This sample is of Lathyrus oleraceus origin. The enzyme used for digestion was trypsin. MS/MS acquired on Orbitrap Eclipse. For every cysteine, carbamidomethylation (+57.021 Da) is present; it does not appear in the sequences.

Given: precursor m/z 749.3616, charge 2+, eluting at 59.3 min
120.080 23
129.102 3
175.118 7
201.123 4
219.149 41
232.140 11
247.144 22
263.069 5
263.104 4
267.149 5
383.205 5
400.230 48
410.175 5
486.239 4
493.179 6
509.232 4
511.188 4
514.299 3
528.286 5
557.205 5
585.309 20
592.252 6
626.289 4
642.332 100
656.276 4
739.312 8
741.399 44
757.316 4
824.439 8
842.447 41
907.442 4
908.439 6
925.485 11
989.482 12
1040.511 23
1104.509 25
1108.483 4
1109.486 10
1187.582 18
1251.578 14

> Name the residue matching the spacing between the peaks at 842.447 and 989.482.
The match is methionine (M) with oxidation: gap 147.035, residue mass 147.035.

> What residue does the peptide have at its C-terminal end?
It is arginine (R).

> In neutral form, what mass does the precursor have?
1496.709 Da, which is the difference m/z − 1.00728 multiplied by 2.

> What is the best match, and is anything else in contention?
VFFDM(+15.99)TVGGQPAGR
Estimated confidence: 99%
Next best: none found

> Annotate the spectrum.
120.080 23 imm(F)
129.102 3 unassigned
175.118 7 y1
201.123 4 internal TV
219.149 41 a2
232.140 11 y2
247.144 22 b2
263.069 5 internal DM(+15.99)
263.104 4 internal FD
267.149 5 unassigned
383.205 5 y4-NH3
400.230 48 y4
410.175 5 unassigned
486.239 4 y10-H2O²⁺
493.179 6 unassigned
509.232 4 unassigned
511.188 4 internal FDM(+15.99)T
514.299 3 unassigned
528.286 5 y5
557.205 5 internal FFDM(+15.99)
585.309 20 y6
592.252 6 unassigned
626.289 4 y12²⁺
642.332 100 y7
656.276 4 b5
739.312 8 b6-H2O
741.399 44 y8
757.316 4 b6
824.439 8 y9-H2O
842.447 41 y9
907.442 4 unassigned
908.439 6 unassigned
925.485 11 y10-CH4SO
989.482 12 y10
1040.511 23 y11-CH4SO
1104.509 25 y11
1108.483 4 unassigned
1109.486 10 unassigned
1187.582 18 y12-CH4SO
1251.578 14 y12